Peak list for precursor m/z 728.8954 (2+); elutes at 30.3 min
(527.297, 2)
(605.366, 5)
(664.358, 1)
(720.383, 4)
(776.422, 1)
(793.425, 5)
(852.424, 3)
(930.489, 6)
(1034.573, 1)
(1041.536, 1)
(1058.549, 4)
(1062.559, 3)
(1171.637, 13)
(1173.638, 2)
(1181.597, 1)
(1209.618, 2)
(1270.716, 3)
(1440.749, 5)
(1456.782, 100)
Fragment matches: 605.366 (y(5)+) | 793.425 (y(7)+ +GM) | 930.489 (y(8)+ +H) | 1058.549 (y(9)+ +Q) | 1171.637 (y(10)+ +L) | 1270.716 (y(11)+ +V) | 527.297 (b(4)+) | 664.358 (b(5)+ +H) | 852.424 (b(7)+ +GM) | 1062.559 (b(9)+ +PI) | 1209.618 (b(10)+ +F) | 1041.536 (y(9)-NH3+) | 720.383 (precursor-NH3++) | 1456.782 (precursor+)
Sequences that fit: {"WVLQHGMPIFTK": 0.99}
Elemental formula: C70H105N17O15S
Calculated monoisotopic mass: 1455.7697 Da
Error: +4.5 ppm
Share of listed intensity explained: 94%
Cleavages seen: 8 of 11
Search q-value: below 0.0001
Precursor neutral mass: 1455.776 Da
Order not shown by the fragments: G6-M7, P8-I9, T11-K12

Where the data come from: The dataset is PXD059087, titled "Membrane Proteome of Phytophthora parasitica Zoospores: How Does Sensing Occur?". Organism of origin: Phytophthora nicotianae. Protease for the digest: trypsin. Note that the instrument was timsTOF Pro.